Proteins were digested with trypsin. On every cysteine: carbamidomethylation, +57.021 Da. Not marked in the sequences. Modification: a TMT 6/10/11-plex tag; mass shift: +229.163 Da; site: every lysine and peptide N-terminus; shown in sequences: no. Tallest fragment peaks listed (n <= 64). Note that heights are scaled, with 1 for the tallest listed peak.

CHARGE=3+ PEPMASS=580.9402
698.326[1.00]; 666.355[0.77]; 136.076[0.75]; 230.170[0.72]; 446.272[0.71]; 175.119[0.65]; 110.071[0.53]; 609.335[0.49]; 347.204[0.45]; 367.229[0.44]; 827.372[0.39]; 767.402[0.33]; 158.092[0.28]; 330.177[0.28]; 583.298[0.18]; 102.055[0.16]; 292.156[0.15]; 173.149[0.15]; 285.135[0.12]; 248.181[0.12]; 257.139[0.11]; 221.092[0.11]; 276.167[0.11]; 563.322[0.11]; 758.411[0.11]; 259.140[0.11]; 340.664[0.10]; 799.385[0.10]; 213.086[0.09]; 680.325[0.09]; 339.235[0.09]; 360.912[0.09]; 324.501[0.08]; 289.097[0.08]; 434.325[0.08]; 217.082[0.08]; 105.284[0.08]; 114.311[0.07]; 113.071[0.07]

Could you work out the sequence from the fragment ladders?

For precursor m/z 580.9402 and charge 3+: neutral mass 1739.799 Da.

In the y series, reading runs from the C-terminus and begins at water plus a proton (19.018):
y1 175.119: +156.101 = R
y2 276.167: +101.048 = T
y3 347.204: +71.037 = A
y4 446.272: +99.068 = V
y5 609.335: +163.063 = Y
y6 666.355: +57.020 = G
y7 767.402: +101.047 = T
From the end of the y ladder to the whole peptide (MH+): 973.40 = a gap of unknown composition

b ladder as read from the N-terminus, with a proton (1.007) as the base:
b1 367.229: +366.222 = H with the terminal +229.16
b3 583.298: +216.069 = a gap that could be D + T, or E + S
b4 698.326: +115.028 = D
b5 827.372: +129.046 = E

The complement of y 767.402 lies 147.04 from b 827.372: M(+15.99)

From these steps alone: H{216.069}DEM[+15.9949]TGYVATR.

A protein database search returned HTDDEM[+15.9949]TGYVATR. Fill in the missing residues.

TD accounts for the 216.069 gap (calc. 216.075).
The peptide's calculated mass is 1739.799 Da.

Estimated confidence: confident, 99%
Annotated peaks:
  102.06 E immonium
  110.07 H immonium
  136.08 Y immonium
  158.09 y1-NH3
  175.12 y1
  217.08 int(TD)
  221.09 int(GY)
  230.17 whole tag
  259.14 y2-NH3
  276.17 y2
  292.16 b3 2+
  330.18 y3-NH3
  339.24 a1
  340.66 b4-H2O 2+
  347.20 y3
  367.23 b1
  446.27 y4
  583.30 b3
  609.34 y5
  666.36 y6
  680.33 b4-H2O
  698.33 b4
  767.40 y7
  827.37 b5